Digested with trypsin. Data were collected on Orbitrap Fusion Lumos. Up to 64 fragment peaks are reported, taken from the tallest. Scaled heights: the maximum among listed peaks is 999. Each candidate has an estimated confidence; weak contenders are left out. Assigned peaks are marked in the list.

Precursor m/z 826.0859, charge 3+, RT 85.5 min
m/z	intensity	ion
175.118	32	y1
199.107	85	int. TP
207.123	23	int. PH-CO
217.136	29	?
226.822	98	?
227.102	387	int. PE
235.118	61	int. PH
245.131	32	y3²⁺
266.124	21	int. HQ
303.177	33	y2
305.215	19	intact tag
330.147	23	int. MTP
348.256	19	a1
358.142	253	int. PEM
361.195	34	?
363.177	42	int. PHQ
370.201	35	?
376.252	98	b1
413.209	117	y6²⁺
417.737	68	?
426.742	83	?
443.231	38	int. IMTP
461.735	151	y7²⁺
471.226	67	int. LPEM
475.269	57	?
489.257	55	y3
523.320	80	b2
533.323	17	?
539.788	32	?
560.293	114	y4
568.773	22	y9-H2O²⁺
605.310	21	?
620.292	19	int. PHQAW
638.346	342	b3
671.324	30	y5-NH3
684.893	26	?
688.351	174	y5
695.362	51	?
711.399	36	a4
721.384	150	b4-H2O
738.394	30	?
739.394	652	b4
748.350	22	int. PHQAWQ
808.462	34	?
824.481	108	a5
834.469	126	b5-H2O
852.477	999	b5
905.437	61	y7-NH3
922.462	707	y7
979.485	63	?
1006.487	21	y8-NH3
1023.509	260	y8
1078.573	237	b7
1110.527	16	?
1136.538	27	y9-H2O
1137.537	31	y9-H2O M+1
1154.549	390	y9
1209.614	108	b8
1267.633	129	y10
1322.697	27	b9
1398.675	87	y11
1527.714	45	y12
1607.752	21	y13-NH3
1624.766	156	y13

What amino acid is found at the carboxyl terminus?
Arginine, i.e. R.

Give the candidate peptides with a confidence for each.
(+304.21)-AFDTLPEMIMTPHQAWQR (confident, 99%)

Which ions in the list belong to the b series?
b1, b2, b3, b4, b5, b7, b8 and b9.